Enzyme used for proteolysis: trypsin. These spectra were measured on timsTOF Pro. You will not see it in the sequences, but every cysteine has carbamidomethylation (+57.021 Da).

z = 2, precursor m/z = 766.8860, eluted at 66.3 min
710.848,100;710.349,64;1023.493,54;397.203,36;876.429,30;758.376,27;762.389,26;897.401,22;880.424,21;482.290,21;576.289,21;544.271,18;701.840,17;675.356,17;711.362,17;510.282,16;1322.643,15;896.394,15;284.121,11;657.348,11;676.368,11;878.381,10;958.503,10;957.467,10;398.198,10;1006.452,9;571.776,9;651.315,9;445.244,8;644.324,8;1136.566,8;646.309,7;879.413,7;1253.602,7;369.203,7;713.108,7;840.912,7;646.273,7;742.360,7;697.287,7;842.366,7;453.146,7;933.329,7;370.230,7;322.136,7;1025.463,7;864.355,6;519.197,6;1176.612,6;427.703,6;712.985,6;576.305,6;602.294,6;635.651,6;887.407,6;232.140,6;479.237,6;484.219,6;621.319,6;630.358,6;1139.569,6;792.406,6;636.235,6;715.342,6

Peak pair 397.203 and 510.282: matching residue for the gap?
Between the peaks lies a gap of 113.079, matching leucine or isoleucine (L/I), for which the residue mass is 113.084.

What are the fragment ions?
y2: 232.14
internal-PAD: 284.12
b4: 397.20
y4: 445.24
a5: 482.29
b5: 510.28
internal-PADLF: 544.27
y5: 576.29
b6: 657.35
y6: 675.36
y13-NH3²⁺: 701.84
y13²⁺: 710.35
y13²⁺ M+1: 710.85
precursor-NH3²⁺: 758.38
y7: 762.39
y8: 876.43
y9-NH3: 1006.45
y9: 1023.49
y10: 1136.57
y12: 1322.64

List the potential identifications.
LPADLFNSVMNVGR
Confidence in the match: confident, 99%